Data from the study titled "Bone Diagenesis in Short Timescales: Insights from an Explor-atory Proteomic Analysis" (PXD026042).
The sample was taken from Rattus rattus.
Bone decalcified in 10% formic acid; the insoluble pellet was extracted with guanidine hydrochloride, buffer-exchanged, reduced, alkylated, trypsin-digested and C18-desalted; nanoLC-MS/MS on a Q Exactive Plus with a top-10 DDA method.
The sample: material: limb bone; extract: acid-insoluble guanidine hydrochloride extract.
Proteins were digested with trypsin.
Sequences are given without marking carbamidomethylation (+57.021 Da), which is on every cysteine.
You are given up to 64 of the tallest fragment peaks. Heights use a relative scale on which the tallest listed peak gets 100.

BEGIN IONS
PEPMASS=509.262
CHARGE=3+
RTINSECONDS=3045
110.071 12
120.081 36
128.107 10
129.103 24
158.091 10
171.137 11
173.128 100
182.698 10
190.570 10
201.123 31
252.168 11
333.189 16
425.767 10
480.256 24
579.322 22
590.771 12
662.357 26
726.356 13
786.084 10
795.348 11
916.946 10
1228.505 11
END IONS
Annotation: {"y3 +GTR": 333.189, "y4 +F": 480.256, "y5 +V": 579.322, "y6 +M(ox)": 726.356, "b2 +SI": 201.123, "y1-17": 158.091, "y6-64": 662.357, "a2": 173.128, "F immonium": 120.081}
Rank 1: SIVDTNGIM(ox)VFGTR (90%)
PTMs: oxidation on M9 | Calculated mass: 1524.7606 Da | Bonds covered: 5 of 13 | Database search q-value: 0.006 | Stretches of unproven order: S1-I2, V3-I8, G12-R14